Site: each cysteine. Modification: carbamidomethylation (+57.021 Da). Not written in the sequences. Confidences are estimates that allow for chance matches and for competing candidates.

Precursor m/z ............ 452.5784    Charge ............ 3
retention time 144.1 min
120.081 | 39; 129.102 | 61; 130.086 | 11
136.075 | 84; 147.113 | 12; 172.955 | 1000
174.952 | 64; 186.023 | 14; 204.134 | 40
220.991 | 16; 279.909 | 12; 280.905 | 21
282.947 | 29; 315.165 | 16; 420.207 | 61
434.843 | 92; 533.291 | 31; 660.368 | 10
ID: FKIPSSYISEGK
Certainty: very likely
Modifications: none; Chemical formula: C63H98N14O19; Calculated mass: 1354.7133 Da; Cleavages seen: 5 of 11; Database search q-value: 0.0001; Measured neutral mass: 1354.713 Da; Order taken from the database: F1-S6, S9-E10
Fragment assignments: 120.08 [immonium F], 129.10 [y1-18], 130.09 [y1-17], 136.08 [immonium Y], 147.11 [y1], 204.13 [y2], 315.17 [y3-18], 420.21 [y4], 533.29 [y5], 660.37 [b6]

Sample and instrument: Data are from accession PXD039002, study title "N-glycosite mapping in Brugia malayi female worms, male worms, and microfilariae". organism=Brugia malayi. The sample: material: whole worms; time: adult male; treatment: PNGase F deglycosylation in 18O water; extract: total tryptic peptides (no enrichment). The peptides come from proteins digested with trypsin. The mass spectrometer used for acquisition was Q Exactive.